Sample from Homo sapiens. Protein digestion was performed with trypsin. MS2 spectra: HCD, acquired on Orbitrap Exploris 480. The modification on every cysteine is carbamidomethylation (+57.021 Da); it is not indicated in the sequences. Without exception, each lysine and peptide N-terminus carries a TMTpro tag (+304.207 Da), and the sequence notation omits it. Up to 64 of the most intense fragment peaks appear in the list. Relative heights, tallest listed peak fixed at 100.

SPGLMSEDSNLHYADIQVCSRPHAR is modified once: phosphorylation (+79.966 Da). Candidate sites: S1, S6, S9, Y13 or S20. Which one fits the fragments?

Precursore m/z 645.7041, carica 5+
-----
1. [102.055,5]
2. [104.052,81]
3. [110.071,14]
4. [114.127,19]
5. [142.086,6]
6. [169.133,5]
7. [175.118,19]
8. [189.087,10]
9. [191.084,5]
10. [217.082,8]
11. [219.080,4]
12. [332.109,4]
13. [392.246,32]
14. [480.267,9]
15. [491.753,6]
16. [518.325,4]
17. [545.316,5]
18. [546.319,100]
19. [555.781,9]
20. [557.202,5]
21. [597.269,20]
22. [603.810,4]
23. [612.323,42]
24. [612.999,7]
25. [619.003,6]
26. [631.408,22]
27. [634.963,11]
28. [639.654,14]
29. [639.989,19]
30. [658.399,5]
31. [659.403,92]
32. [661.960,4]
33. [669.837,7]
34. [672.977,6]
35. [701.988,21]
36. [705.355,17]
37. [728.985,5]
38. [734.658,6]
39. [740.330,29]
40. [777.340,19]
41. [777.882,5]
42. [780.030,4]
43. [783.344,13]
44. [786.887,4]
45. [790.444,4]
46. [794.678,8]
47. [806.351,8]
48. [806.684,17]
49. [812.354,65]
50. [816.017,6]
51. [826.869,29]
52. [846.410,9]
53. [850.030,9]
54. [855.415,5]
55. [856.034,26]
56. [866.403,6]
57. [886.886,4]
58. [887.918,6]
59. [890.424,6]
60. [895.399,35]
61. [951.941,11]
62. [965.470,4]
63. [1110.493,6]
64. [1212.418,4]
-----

The modification lies on Y13, hence SPGLMSEDSNLHY(ph)ADIQVCSRPHAR. Modification at Y13 explains y14^3 at 597.269, y15^3 at 634.963 and y14^2 at 895.399; modification at S9 does not. Looking at y17^3 at 701.988, y18^3 at 740.330 and y14^2 at 895.399, the match is with Y13, not with S6. Placement on Y13 fits y9^2 at 555.781, y10^2 at 612.323 and y12^2 at 705.355; placement on S20 does not.

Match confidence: 0.98
Identified fragments: 102.06 immonium E, 104.05 immonium M, 110.07 immonium H, 175.12 y1, 189.09 SE-CO internal, 191.08 MS-CO internal, 217.08 SE internal, 219.08 MS internal, 332.11 SED internal, 392.25 b1, 480.27 y4, 491.75 y8^2, 518.33 a3, 546.32 b3, 555.78 y9^2, 597.27 y14^3, 603.81 y10-NH3^2, 612.32 y10^2, 631.41 a4, 634.96 y15^3, 659.40 b4, 669.84 y11^2, 672.98 y16^3, 701.99 y17^3, 705.36 y12^2, 740.33 y18^3, 777.88 b12-H2O^2, 783.34 y19^3, 786.89 b12^2, 790.44 b5, 812.35 y20^3, 826.87 y13^2, 856.03 y21^3, 866.40 y7-NH3, 886.89 y14-NH3^2, 895.40 y14^2, 951.94 y15^2, 965.47 y8-NH3